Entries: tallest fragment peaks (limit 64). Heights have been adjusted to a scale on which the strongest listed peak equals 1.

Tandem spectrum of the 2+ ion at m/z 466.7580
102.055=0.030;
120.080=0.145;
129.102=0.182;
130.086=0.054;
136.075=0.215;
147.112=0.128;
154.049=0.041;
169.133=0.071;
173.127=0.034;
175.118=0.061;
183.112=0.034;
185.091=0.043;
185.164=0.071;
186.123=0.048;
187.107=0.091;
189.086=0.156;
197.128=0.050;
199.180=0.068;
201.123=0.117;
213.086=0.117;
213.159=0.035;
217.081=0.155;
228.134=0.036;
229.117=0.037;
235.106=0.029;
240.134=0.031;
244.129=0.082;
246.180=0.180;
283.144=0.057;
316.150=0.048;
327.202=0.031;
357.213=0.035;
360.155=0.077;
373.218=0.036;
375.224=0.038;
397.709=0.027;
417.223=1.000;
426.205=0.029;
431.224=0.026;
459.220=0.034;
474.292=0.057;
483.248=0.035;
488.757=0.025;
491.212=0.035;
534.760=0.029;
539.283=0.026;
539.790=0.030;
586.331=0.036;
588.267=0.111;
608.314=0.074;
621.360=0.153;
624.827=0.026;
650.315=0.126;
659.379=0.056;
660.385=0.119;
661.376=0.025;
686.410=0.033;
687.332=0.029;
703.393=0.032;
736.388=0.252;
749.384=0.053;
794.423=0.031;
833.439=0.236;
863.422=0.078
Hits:
1. VPDFVEVK, probability 99%
PTMs: none | Calculated mass: 931.5015 Da | Error: -0.0 ppm | Share of listed intensity explained: 59% | Measured neutral mass: 931.501 Da
Ions assigned:
102.055 imm E
120.080 imm F
129.102 y1-H2O
130.086 y1-NH3
147.112 y1
169.133 a2
185.091 int. PD-CO
197.128 b2
201.123 int. VE-CO
213.086 int. PD
229.117 int. VE
246.180 y2
357.213 y3-H2O
360.155 int. PDF
375.224 y3
417.223 y7(2+)
459.220 b4
474.292 y4
491.212 int. DFVE
588.267 int. PDFVE
621.360 y5
687.332 b6
736.388 y6
833.439 y7

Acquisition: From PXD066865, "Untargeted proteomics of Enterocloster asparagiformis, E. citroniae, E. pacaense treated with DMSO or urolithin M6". Proteolysis was carried out with trypsin. Measured on Orbitrap Fusion.